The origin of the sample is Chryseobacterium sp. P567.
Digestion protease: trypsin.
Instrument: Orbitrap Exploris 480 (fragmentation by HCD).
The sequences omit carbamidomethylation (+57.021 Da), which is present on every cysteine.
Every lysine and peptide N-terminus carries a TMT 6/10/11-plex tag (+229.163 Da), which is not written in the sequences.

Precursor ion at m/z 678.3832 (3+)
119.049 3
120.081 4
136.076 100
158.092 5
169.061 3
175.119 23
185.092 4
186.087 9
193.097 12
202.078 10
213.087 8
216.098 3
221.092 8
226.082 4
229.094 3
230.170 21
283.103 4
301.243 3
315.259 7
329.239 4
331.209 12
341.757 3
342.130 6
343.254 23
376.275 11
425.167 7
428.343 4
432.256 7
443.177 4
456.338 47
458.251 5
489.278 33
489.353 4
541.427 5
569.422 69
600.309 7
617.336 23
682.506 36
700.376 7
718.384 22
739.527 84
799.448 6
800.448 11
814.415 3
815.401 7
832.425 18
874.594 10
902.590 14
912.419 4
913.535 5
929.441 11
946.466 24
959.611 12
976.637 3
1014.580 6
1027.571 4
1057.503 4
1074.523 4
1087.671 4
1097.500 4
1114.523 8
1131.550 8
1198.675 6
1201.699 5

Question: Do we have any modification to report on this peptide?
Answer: The answer is no.

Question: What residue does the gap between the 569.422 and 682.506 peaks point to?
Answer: The gap equals 113.084 and corresponds to leucine or isoleucine (L/I), which has a residue mass of 113.084.

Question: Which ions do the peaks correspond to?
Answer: imm Y 136.076; y1-NH3 158.092; y1 175.119; internal-GQ 186.087; internal-GY-CO 193.097; internal-NT 216.098; internal-GY 221.092; internal-NN 229.094; tag ion 230.170; a1 315.259; y3 331.209; b1 343.254; a2 428.343; y4 432.256; b2 456.338; y5 489.278; a3 541.427; b3 569.422; y6-NH3 600.309; y6 617.336; b4 682.506; y7-H2O 700.376; y7 718.384; b5 739.527; y8-H2O 814.415; y8-NH3 815.401; y8 832.425; a6 874.594; b6 902.590; y9-NH3 929.441; y9 946.466; b7 959.611; y10-NH3 1057.503; y10 1074.523; b8 1087.671; y11-NH3 1114.523; y11 1131.550

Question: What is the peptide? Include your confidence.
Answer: IIILGYGQNNTQGTGVR
Reliability: very strong, 99%

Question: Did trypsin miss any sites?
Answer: None were missed.